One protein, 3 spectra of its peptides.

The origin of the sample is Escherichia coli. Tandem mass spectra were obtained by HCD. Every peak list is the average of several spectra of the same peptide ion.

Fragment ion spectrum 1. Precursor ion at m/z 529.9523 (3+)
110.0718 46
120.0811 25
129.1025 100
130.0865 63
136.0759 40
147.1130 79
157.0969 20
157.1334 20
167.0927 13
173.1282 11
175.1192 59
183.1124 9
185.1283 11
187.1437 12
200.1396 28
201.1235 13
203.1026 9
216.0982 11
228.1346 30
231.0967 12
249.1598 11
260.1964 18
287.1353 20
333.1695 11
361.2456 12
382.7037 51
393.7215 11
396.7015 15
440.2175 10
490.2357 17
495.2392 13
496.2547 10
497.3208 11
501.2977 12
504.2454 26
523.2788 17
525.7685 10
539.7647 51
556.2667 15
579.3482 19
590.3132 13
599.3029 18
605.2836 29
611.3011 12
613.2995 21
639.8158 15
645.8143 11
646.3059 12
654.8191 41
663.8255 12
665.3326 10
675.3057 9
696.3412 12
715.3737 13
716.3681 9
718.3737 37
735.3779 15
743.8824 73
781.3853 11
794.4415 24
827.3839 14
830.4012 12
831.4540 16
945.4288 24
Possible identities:
  VGALRC[Carbamidomethyl]HSQAFTIK | high
Assignments: 110.0718 = imm. H; 120.0811 = imm. F; 129.1025 = a2; 130.0865 = y1-NH3; 147.1130 = y1; 157.0969 = b2; 200.1396 = a3; 228.1346 = b3; 249.1598 = b5²⁺; 260.1964 = y2; 287.1353 = int SQA; 361.2456 = y3; 496.2547 = b9-H2O²⁺; 497.3208 = b5; 579.3482 = y5; 794.4415 = y7

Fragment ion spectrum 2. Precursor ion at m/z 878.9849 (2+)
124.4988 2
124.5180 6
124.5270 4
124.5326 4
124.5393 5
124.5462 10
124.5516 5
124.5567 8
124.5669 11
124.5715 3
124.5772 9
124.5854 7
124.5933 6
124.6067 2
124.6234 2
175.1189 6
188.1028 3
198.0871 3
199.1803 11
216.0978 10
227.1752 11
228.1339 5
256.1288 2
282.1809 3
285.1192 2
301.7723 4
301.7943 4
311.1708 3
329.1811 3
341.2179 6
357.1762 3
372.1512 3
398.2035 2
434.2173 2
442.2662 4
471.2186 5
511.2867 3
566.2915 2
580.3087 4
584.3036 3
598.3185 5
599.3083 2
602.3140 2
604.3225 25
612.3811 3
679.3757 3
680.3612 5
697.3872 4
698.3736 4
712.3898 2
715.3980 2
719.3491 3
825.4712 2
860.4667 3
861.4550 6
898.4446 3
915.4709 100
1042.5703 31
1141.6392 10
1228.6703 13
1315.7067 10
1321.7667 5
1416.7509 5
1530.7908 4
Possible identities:
  ILNTSSVI[Methyl]PVDGLC[Carbamidomethyl]VR | high
Assignments: 175.1189 = y1; 188.1028 = int NT-CO; 198.0871 = int NT-H2O; 199.1803 = a2; 216.0978 = int NT; 227.1752 = b2; 228.1339 = int LN; 311.1708 = int LNT-H2O; 329.1811 = int LNT; 341.2179 = b3; 434.2173 = y3; 442.2662 = b4; 511.2867 = b5-H2O; 598.3185 = b6-H2O; 599.3083 = b6-NH3; 604.3225 = y5; 697.3872 = b7-H2O; 698.3736 = b7-NH3; 715.3980 = b7; 719.3491 = y6; 825.4712 = b8-NH3; 898.4446 = y8-NH3; 915.4709 = y8; 1042.5703 = y9; 1141.6392 = y10; 1228.6703 = y11; 1315.7067 = y12; 1416.7509 = y13; 1530.7908 = y14

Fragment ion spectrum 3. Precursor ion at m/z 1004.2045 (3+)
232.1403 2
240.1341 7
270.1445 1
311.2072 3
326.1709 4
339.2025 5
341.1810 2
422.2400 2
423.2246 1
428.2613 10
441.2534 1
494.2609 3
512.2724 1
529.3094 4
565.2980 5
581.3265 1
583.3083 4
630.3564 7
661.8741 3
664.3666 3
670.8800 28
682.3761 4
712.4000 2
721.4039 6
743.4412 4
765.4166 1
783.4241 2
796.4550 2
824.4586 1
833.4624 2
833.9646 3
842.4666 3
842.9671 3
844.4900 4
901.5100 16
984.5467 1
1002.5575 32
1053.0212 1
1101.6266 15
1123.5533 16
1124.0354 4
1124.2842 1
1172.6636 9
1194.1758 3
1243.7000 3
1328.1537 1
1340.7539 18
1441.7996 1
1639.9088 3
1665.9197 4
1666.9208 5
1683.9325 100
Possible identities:
  VVPNDREITM[Oxidation]RELTPAAVTGTLTTPVGR | high
Assignments: 232.1403 = y2; 240.1341 = int PAA; 270.1445 = int TPA; 339.2025 = int PAAV; 341.1810 = int TPAA; 428.2613 = y4; 529.3094 = y5; 630.3564 = y6; 661.8741 = y14-H2O²⁺; 670.8800 = y14²⁺; 712.4000 = y15-H2O²⁺; 721.4039 = y15²⁺; 743.4412 = y7; 833.4624 = y17-H2O²⁺; 833.9646 = y17-H2O²⁺ 13C; 842.4666 = y17²⁺; 842.9671 = y17²⁺ 13C; 844.4900 = y8; 901.5100 = y9; 984.5467 = y10-H2O; 1002.5575 = y10; 1101.6266 = y11; 1172.6636 = y12; 1243.7000 = y13; 1340.7539 = y14; 1441.7996 = y15; 1665.9197 = y17-H2O; 1666.9208 = y17-H2O 13C; 1683.9325 = y17

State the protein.
Aspartate-semialdehyde dehydrogenase (asd, P0A9Q9).

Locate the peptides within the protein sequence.
ILNTSSVIPVDGLCVR (252-267), VGALRCHSQAFTIK (268-281), VVPNDREITMRELTPAAVTGTLTTPVGR (304-331).

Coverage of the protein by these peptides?
Of the 367 residues in the protein, the peptides cover 58, or 16%.